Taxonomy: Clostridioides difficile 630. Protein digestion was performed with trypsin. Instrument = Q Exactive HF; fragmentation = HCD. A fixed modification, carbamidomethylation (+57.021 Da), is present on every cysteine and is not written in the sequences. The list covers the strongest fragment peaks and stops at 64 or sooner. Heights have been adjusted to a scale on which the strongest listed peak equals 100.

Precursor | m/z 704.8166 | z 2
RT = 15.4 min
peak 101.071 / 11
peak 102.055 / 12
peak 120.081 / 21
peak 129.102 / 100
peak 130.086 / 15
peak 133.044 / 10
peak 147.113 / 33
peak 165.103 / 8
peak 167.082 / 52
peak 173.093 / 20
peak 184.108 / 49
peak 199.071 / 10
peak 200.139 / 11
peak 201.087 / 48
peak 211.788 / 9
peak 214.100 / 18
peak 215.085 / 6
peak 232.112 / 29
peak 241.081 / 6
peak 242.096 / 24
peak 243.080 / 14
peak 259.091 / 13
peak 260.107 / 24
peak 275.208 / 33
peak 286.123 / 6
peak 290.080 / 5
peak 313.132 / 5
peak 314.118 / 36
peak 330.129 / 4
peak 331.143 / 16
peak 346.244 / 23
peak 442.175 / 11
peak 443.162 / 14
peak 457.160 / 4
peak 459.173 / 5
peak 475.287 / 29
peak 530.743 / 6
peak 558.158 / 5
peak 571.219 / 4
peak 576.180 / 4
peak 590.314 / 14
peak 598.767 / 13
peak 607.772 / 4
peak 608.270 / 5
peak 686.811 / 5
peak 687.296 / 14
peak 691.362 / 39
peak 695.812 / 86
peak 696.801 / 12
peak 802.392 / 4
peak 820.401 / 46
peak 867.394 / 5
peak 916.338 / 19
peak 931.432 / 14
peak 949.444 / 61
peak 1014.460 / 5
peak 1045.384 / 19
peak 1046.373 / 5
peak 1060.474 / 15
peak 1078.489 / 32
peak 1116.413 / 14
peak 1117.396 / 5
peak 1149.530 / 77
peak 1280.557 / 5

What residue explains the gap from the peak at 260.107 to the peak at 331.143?
The residue matching the gap of 71.036 is alanine (A), residue mass 71.037.

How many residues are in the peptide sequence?
It has 12 residues.

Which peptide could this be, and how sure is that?
QMAEEETDEAKK (very high)

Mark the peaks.
147.113 -> y1, 275.208 -> y2, 346.244 -> y3, 475.287 -> y4, 590.314 -> y5, 691.362 -> y6, 820.401 -> y7, 949.444 -> y8, 1078.489 -> y9, 1149.530 -> y10, 1280.557 -> y11, 260.107 -> b2, 331.143 -> b3, 129.102 -> y1-H2O, 130.086 -> y1-NH3, 802.392 -> y7-H2O, 931.432 -> y8-H2O, 1060.474 -> y9-H2O, 530.743 -> y9-H2O²⁺, 242.096 -> b2-H2O, 243.080 -> b2-NH3, 313.132 -> b3-H2O, 314.118 -> b3-NH3, 442.175 -> b4-H2O, 443.162 -> b4-NH3, 571.219 -> b5-H2O, 916.338 -> b8-H2O, 1045.384 -> b9-H2O, 1116.413 -> b10-H2O, 1117.396 -> b10-NH3, 101.071 -> a1, 232.112 -> a2, 695.812 -> p-H2O²⁺, 173.093 -> AE-CO internal, 200.139 -> AK internal, 201.087 -> AE internal, 241.081 -> EE-H2O internal, 259.091 -> EE internal, 330.129 -> AEE internal, 459.173 -> AEEE internal, 102.055 -> E immonium

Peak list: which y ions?
y1, y2, y3, y4, y5, y6, y7, y8, y9, y10 and y11.